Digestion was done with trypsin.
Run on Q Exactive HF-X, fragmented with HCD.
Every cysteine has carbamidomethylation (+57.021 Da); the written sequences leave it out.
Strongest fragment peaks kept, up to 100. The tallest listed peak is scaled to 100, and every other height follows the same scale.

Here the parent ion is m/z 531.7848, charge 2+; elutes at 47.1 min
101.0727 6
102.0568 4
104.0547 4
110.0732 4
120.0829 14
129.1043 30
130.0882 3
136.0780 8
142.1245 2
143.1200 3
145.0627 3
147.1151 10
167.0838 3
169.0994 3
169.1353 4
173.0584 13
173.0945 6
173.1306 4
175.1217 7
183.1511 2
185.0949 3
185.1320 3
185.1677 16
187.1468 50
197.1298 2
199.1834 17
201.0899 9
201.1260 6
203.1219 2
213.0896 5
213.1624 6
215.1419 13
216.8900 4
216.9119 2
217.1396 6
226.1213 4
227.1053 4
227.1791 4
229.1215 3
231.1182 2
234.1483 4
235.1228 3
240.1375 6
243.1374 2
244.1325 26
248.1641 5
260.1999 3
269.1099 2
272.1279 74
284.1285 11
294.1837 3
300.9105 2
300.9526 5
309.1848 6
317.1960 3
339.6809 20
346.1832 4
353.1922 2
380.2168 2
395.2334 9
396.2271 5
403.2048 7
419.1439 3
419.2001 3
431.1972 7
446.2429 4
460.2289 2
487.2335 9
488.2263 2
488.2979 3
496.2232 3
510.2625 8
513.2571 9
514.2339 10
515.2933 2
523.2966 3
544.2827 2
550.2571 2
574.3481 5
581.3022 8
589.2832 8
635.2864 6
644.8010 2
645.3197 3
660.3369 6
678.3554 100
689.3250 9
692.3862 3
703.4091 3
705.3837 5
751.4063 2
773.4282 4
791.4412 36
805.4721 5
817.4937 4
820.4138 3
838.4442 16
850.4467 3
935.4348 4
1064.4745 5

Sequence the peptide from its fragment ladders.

A neutral mass of 1061.555 Da follows from the precursor at m/z 531.7848 with charge 2+.

y ions in order from the C-terminus, measured from water plus a proton (19.018):
y1 147.1151: +128.0973 = K
y2 248.1641: +101.0490 = T
y3 395.2334: +147.0693 = F
y4 510.2625: +115.0291 = D
y5 581.3022: +71.0397 = A
y6 678.3554: +97.0532 = P
y7 791.4412: +113.0858 = L/I
Between the last y ion and the whole peptide (MH+): 271.12 = a gap that could be D + R

Start at 1.007 (a proton) and follow the b series from the N-terminus:
b2 173.0584: +172.0511 = a gap that could be D + G
b3 272.1279: +99.0695 = V

From these steps alone: {172.0511}VLPADFTK. Leu and Ile weigh the same, so both are written L.

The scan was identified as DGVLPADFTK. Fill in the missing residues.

DG accounts for the 172.0511 gap (calc. 172.048).
The whole peptide comes to 1061.539 Da, against 1061.555 measured.

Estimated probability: 0.99
Marked peaks: 678.3554 [y_6] | 272.1279 [b_3] | 791.4412 [y_7] | 129.1043 [y_1-H2O] | 244.1325 [a_3] | 339.6809 [y_6++] | 185.1677 [int(VL-CO)] | 120.0829 [imm F] | 173.0584 [b_2] | 284.1285 [int(PAD)] | 147.1151 [y_1] | 395.2334 [y_3] | 581.3022 [y_5] | 510.2625 [y_4] | 431.1972 [int(PADF)] | 213.1624 [int(VL)] | 396.2271 [y_7++] | 248.1641 [y_2] | 773.4282 [y_7-H2O] | 130.0882 [y_1-NH3] | 145.0627 [a_2] | 169.0994 [int(PA)]